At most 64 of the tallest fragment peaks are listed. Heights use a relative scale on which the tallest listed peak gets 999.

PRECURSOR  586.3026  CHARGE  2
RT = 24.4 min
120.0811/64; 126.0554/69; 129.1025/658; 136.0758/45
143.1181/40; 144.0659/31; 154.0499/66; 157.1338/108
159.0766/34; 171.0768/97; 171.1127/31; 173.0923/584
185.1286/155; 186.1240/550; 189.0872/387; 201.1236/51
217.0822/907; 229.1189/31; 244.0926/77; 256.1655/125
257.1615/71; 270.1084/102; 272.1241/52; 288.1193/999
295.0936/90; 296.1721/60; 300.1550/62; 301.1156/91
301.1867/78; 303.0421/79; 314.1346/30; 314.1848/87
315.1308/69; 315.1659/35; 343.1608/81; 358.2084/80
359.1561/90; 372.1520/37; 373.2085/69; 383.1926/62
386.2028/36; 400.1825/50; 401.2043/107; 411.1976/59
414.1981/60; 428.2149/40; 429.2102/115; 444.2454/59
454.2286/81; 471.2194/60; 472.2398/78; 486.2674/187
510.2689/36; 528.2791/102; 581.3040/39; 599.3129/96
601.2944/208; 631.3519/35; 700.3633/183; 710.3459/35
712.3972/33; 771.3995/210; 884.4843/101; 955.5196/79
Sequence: SEALAVDGAGKPG
ID confidence: 0.99
Error: +2.2 ppm
Bond coverage: 9 of 12
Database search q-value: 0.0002
Protein: Chromogranin-A (CHGA, P10645)
Position in protein: 272-284
Termini: one end was not made by the enzyme
Fragment assignments:
- int(AV-CO), 143.12
- int(AL-CO), 157.13
- int(AV), 171.11
- y2, 173.09
- int(AL), 185.13
- int(GK), 186.12
- a2, 189.09
- b2, 217.08
- int(DGA), 244.09
- int(ALA), 256.17
- int(AGK), 257.16
- b3-H2O, 270.11
- int(VDG), 272.12
- b3, 288.12
- int(DGAG), 301.12
- y3, 301.19
- int(GAGK), 314.18
- int(AVDG), 343.16
- y4, 358.21
- a4, 373.21
- b4-H2O, 383.19
- y9²⁺, 386.20
- b4, 401.20
- a5, 444.25
- b5-H2O, 454.23
- b5, 472.24
- y6, 486.27
- y7, 601.29
- y8, 700.36
- y9, 771.40
- y10, 884.48
- y11, 955.52

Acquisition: Sample source (organism): Homo sapiens. Human gut organoids were induced to form enteroendocrine cells by transient NEUROG3 expression to map the hormones and peptides these cells secrete. Conditioned media from forskolin-stimulated organoids were split by a 10 kDa filter, and the endogenous peptide filtrate was analysed by LC-MS. Ileal enteroendocrine organoid secretomes are compared with control organoids in triplicate. Sample conditions: material: organoid conditioned medium; treatment: forskolin; dose: 10 µM; time: 24 h secretion after 5 days differentiation; extract: 10 kDa filtrate, endogenous peptides. The peptides come from proteins digested with trypsin. Spectra were recorded on Q Exactive HF using HCD fragmentation.